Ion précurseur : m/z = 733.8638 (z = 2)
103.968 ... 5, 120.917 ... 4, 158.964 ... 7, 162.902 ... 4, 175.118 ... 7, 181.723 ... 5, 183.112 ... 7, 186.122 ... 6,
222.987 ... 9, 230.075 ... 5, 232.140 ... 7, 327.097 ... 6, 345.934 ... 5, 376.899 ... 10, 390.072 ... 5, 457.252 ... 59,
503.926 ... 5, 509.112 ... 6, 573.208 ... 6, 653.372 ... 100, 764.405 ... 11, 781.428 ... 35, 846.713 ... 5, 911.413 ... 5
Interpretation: IDEDNVQPVPQGR, 99%
PTMs: none
Chemical formula: C61H99N19O23
Mass error: -2.1 ppm
Neutral mass: 1465.713 Da
Fragment ions: 175.118 y1, 232.140 y2, 457.252 y4, 653.372 y6, 781.428 y7, 911.413 b8, 764.405 y7-NH3, 230.075 internal DN

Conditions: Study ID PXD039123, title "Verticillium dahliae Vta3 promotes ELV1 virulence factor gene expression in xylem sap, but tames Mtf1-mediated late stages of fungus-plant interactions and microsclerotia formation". organism=Verticillium dahliae JR2. The sample: strain: JR2; material: mycelium; medium: potato dextrose medium; time: 5 days growth; extract: GFP-Trap pull-down eluate. Proteins were cut into peptides with trypsin. Which instrument? Q Exactive HF. Note that fragments of known charge are reported as if singly charged.